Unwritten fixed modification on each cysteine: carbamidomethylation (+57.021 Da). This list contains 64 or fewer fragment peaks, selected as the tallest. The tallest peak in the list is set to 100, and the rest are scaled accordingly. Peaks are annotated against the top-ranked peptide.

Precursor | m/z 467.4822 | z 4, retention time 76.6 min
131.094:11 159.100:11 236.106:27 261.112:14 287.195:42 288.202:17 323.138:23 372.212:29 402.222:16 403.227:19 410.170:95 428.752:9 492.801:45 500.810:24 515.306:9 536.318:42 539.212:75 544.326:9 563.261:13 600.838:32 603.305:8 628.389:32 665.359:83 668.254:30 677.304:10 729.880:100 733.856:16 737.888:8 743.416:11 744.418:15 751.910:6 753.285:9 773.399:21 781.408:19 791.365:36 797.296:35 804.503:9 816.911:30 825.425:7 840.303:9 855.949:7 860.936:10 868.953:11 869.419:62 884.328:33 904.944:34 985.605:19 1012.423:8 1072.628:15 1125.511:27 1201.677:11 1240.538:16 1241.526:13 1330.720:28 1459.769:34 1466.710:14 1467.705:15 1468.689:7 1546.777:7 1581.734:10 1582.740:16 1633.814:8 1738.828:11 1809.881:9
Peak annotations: z1 +K = 131.094; z2 +R = 287.195; z3 +D = 402.222; z4 +L = 515.306; z5 +L = 628.389; z6 +D = 743.416; z6++ = 372.212; z7++ +I = 428.752; z8++ +K = 492.801; z9++ +S = 536.318; z10++ +E = 600.838; z11++ +E = 665.359; z12++ +E = 729.880; z13++ +S = 773.399; z14++ +S = 816.911; c2 +MS = 236.106; c3 +S = 323.138; c4 +S = 410.170; c5 +E = 539.212; c6 +E = 668.254; c7 +E = 797.296; c8 +S = 884.328; c9 +K = 1012.423; c10 +I = 1125.511; c10++ = 563.261; c11 +D = 1240.538; c13 +LL = 1466.710; c13++ = 733.856; c14 +D = 1581.734; c14++ = 791.365; c15++ +R = 869.419; z2+H = 288.202; z3+H = 403.227; z8+H = 985.605; z9+H = 1072.628; z10+H = 1201.677; z11+H = 1330.720; z12+H = 1459.769; c13 M+1 = 1467.705; c14 M+1 = 1582.740
Top candidate: MSSSEEESKIDLLDRK (99%)
Mods: none
Theoretical neutral mass: 1865.9041 Da
Precursor mass error: -2.3 ppm
Explained intensity: 81%
Backbone bonds with an ion: 14 of 15
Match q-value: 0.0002
Organism: Mus musculus
Precursor neutral mass: 1865.900 Da
Order taken from the database: M1-S2

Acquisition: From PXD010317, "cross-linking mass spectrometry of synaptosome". The sample is from Mus musculus. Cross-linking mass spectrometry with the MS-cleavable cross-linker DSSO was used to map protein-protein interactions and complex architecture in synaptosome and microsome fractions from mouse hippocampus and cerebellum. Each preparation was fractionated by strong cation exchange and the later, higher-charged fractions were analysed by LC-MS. Sample details: run type: fraction series; strain: C57BL/6; material: hippocampus; extract: synaptosome fraction; treatment: DSSO cross-linking; fraction: SCX fraction 18. Enzyme: trypsin. Instrument: LTQ Orbitrap Elite; fragmentation: ETD.